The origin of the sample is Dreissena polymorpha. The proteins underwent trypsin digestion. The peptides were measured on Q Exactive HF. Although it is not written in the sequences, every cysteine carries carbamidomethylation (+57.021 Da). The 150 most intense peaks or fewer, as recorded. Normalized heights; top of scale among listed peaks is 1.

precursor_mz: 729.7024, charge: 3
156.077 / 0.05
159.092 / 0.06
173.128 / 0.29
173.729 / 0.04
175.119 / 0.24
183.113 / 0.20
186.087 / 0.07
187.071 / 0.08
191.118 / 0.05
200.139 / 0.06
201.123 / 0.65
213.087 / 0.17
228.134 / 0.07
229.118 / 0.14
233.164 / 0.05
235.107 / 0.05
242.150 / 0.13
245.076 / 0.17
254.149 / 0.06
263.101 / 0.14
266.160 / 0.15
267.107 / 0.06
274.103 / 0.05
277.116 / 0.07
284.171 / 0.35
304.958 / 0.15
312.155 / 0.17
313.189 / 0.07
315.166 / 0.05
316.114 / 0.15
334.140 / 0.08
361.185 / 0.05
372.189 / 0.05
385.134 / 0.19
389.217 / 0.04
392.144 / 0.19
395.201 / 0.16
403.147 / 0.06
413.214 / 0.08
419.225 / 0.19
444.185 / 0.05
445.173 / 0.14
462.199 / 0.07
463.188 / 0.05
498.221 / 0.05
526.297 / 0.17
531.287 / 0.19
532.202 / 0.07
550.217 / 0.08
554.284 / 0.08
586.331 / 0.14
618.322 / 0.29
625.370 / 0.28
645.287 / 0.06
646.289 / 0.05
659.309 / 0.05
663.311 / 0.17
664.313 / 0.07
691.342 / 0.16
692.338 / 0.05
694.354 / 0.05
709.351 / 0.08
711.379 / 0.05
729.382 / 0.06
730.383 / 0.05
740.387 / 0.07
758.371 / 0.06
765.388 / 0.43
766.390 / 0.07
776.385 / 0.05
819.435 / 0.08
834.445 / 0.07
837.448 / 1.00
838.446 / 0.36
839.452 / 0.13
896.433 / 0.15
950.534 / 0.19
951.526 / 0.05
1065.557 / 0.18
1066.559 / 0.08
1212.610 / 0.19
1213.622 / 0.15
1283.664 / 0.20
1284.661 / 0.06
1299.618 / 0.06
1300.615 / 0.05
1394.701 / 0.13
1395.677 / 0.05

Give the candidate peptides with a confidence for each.
LSADEFIQAFDIPDVLEHK (confidence 99%)

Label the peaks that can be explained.
173.128	a2+
183.113	b2-H2O+
187.071	AD internal
201.123	b2+
213.087	PD internal
235.107	FD-CO internal
242.150	IQ internal
245.076	DE internal
254.149	b3-H2O+
263.101	FD internal
266.160	y2-H2O+
267.107	EH internal
274.103	SAD internal
277.116	EF internal
284.171	y2+
312.155	PDV internal
313.189	y5++
316.114	ADE internal
334.140	AFD internal
389.217	FIQ internal
392.144	DEF internal
395.201	y3-H2O+
403.147	SADE internal
413.214	y3+
419.225	y7++
462.199	QAFD internal
498.221	b5-H2O+
526.297	y4+
554.284	PDVLE internal
625.370	y5+
645.287	b6-H2O+
646.289	b6-H2O+ 13C
663.311	b6+
664.313	b6+ 13C
691.342	PDVLEH internal
740.387	y6+
758.371	b7-H2O+
776.385	b7+
819.435	y7-H2O+
837.448	y7+
838.446	y7+ 13C
839.452	y7+ 13C2
950.534	y8+
1065.557	y9+
1066.559	y9+ 13C
1212.610	y10+
1213.622	y10+ 13C
1283.664	y11+
1284.661	y11+ 13C
1394.701	y12-NH3+
Likely co-fragmented peptide: DLYANVVLSGGTTMFSGIADR, 3+, precursor 729.70. Ions: y1+ 175.119, b2+ 229.118, y3+ 361.185, y5+ 531.287, y6+ 618.322, y7+ 765.388, y8+ 896.433